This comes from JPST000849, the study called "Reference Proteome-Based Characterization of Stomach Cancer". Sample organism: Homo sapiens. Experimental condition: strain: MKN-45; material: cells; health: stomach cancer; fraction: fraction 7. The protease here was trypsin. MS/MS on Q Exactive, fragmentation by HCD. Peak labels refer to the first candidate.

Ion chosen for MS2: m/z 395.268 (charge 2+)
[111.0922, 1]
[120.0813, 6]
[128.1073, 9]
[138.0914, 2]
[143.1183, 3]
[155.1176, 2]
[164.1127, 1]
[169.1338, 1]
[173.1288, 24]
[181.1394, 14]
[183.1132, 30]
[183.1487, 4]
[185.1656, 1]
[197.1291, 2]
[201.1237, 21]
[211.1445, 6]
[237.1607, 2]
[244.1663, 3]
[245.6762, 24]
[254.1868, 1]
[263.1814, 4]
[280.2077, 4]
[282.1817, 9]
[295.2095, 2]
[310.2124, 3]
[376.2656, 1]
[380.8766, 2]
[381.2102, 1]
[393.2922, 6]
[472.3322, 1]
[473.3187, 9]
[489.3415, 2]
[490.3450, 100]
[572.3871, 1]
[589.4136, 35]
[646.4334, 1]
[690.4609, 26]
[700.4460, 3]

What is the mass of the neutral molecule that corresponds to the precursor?
By the relation M = (m/z − 1.00728) × 2, M is 788.521 Da.

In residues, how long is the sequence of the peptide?
It has 7 residues.

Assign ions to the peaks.
181.1394 [y1 +R[Label:13C(6)]], 280.2077 [y2 +V], 393.2922 [y3 +L], 490.3450 [y4 +P], 245.6762 [y4^2+], 589.4136 [y5 +V], 295.2095 [y5^2+], 690.4609 [y6 +T], 201.1237 [b2 +VT], 164.1127 [y1-NH3], 263.1814 [y2-NH3], 376.2656 [y3-NH3], 472.3322 [y4-H2O], 473.3187 [y4-NH3], 237.1607 [y4-NH3^2+], 572.3871 [y5-NH3], 183.1132 [b2-H2O], 282.1817 [b3-H2O], 173.1288 [a2], 169.1338 [int VP-CO], 183.1487 [int PL-CO], 197.1291 [int VP], 211.1445 [int PL], 310.2124 [int VPL]

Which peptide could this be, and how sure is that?
VTVPLVR[Label:13C(6)], probability 0.99